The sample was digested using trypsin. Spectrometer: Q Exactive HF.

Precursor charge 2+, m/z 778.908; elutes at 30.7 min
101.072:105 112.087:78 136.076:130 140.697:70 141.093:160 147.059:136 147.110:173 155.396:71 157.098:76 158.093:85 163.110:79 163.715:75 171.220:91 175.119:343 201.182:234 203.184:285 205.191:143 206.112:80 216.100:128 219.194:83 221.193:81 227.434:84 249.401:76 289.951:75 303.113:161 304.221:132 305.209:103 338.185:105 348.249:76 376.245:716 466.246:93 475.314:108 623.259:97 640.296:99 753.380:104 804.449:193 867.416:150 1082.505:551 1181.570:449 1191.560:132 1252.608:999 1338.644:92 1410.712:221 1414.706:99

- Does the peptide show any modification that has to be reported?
  Yes. To report: an iTRAQ 8-plex tag on the N-terminus and propionamide on C7.

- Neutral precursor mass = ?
  1555.801 Da = 2 × (m/z − 1.00728).

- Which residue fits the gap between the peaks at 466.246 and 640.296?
  The gap equals 174.050 and corresponds to cysteine (C) with propionamide, which has a residue mass of 174.046.

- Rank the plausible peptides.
  [iTRAQ8plex]-AVSQNIC[Propionamide]QYR (0.90)

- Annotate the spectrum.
  175.119 y1 | 338.185 y2 | 466.246 y3 | 640.296 y4 | 753.380 y5 | 867.416 y6 | 1082.505 y8 | 1181.570 y9 | 376.245 b1 | 475.314 b2 | 804.449 b5 | 158.093 y1-NH3 | 623.259 y4-NH3 | 348.249 a1 | 216.100 int. SQ | 303.113 int. C[Propionamide]Q | 101.072 Imm-Q | 112.087 Imm-R-NH3 | 136.076 Imm-Y

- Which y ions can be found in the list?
  y1, y2, y3, y4, y5, y6, y8 and y9.

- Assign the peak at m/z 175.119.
  The peak at m/z 175.119 comes from y1, that is, the last residue (R), charge 1+.